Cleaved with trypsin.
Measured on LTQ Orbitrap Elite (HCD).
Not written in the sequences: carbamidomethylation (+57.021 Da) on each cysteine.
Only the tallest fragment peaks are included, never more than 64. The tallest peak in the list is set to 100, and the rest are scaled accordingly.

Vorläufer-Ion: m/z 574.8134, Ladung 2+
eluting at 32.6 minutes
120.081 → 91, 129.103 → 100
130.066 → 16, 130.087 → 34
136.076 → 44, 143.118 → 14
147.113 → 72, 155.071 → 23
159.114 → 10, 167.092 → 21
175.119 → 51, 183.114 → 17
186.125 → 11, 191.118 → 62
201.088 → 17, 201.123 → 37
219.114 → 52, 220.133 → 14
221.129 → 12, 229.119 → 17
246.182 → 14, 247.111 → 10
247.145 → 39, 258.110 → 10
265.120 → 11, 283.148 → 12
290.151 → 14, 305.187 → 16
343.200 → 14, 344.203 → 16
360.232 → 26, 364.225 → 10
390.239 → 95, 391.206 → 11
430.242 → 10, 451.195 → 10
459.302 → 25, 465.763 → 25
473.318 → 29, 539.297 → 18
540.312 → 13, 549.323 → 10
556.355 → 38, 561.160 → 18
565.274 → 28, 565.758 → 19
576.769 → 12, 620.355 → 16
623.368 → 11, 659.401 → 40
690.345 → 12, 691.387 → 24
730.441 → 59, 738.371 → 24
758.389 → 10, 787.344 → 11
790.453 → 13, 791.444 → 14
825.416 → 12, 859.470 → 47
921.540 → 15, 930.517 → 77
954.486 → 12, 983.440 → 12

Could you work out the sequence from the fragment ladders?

The precursor at m/z 574.8134, charge 2+, has a neutral mass of 1147.612 Da.

y series, C-terminal residue first, counted from water plus a proton (19.018):
y1 175.119: +156.101 = R
y3 360.232: +185.113 = a gap that could be G + K
y4 473.318: +113.086 = L/I
y5 659.401: +186.083 = W
y6 730.441: +71.040 = A
y7 859.470: +129.029 = E
y8 930.517: +71.047 = A
Final y -> MH+: 218.10 = a gap that could be A + F

b series (read from the N-terminus; start 1.007, a proton):
b2 219.114: +218.107 = a gap that could be A + F
b3 290.151: +71.037 = A

Partial sequence: [218.107 Da]AEAWL[185.113 Da]R. Mass does not tell L from I, so L stands for either.

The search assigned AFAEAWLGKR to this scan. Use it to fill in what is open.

Gap 218.107 -> AF (218.106)
Gap 185.113 -> GK (185.116)
Its calculated mass is 1147.614 Da, and the precursor gives 1147.612.

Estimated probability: 99%
Peak labels: 175.119 is y1, 360.232 is y3, 473.318 is y4, 659.401 is y5, 730.441 is y6, 859.470 is y7, 430.242 is y7++, 930.517 is y8, 465.763 is y8++, 539.297 is y9++, 219.114 is b2, 290.151 is b3, 191.118 is a2, 120.081 is F immonium